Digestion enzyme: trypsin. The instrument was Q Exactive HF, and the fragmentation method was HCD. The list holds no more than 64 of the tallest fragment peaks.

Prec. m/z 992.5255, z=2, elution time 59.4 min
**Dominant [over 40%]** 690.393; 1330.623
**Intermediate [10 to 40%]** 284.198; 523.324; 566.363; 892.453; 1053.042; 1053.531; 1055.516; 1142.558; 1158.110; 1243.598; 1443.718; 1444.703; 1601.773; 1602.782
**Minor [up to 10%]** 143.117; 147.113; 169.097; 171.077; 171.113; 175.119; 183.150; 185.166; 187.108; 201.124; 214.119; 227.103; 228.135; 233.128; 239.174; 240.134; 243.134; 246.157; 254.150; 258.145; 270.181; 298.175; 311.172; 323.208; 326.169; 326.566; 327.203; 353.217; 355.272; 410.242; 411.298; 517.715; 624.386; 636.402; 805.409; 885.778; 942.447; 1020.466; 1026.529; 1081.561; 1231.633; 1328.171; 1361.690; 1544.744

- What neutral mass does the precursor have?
  In daltons, 1983.036, from (m/z − 1.00728) × 2.

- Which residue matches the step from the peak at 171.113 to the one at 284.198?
  The difference is 113.085, which corresponds to leucine or isoleucine (L/I), residue mass 113.084.

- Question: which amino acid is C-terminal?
  The residue is arginine (R).

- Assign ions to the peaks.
  143.12 [a2], 171.11 [b2], 175.12 [y1], 201.12 [LS internal], 240.13 [VGT-H2O internal], 246.16 [y2], 258.15 [VGT internal], 270.18 [GLV internal], 284.20 [b3], 327.20 [GLVG internal], 523.32 [b6-H2O], 636.40 [b7-H2O], 690.39 [y6], 805.41 [y7], 892.45 [y8], 1055.52 [y9], 1142.56 [y10], 1243.60 [y11], 1330.62 [y12], 1443.72 [y13], 1544.74 [y14], 1601.77 [y15], 1602.78 [y15 iso1]

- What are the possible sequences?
  IGLVGTLSTSYSDPFTVAR - 99%

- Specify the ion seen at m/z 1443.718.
  The signal at m/z 1443.718 is annotated y13: the last 13 residues (LSTSYSDPFTVAR), charge 1+.

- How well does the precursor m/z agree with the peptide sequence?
  Against the calculated m/z of 992.5229, the error is +2.6 ppm.

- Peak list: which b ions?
  b2 and b3.